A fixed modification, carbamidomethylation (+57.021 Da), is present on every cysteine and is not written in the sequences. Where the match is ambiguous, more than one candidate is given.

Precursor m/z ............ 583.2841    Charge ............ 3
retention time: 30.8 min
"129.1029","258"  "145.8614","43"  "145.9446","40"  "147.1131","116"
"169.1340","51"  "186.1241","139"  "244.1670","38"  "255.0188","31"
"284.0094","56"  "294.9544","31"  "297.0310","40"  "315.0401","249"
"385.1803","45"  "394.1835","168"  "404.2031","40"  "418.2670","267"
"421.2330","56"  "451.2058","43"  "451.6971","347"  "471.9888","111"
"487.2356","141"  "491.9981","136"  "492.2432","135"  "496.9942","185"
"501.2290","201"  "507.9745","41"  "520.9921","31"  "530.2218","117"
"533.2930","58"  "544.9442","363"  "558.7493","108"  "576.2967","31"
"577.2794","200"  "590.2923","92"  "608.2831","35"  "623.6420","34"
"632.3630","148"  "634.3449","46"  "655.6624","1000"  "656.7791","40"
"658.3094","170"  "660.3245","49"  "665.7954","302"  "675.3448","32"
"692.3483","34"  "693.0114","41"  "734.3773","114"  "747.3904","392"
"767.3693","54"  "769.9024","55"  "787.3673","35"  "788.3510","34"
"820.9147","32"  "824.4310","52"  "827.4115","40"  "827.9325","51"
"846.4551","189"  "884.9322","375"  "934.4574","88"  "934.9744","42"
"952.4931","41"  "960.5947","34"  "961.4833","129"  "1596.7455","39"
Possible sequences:
1. DREEKQ(deam)DVDVDLSAK: very high
Mass error: +1.9 ppm | Share of listed intensity explained: 48% | Backbone bonds with an ion: 10 of 14 | Organism: Homo sapiens | Residues the ladder does not order: R2-E4, L12-A14
Annotation:
129.10,y1-H2O
147.11,y1
385.18,b6-H2O(2+)
394.18,b6(2+)
418.27,y4
451.70,b7(2+)
501.23,b8(2+)
530.22,b4
533.29,y5
544.94,y14(3+)
558.75,b9(2+)
577.28,precursor-H2O(3+)
608.28,b10(2+)
632.36,y6
656.78,b11-H2O(2+)
658.31,b5
665.80,b11(2+)
747.39,y7
787.37,b6
846.46,y8
961.48,y9

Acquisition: Taxonomy: Homo sapiens. The proteins had been digested by trypsin. Fragmentation was carried out by HCD.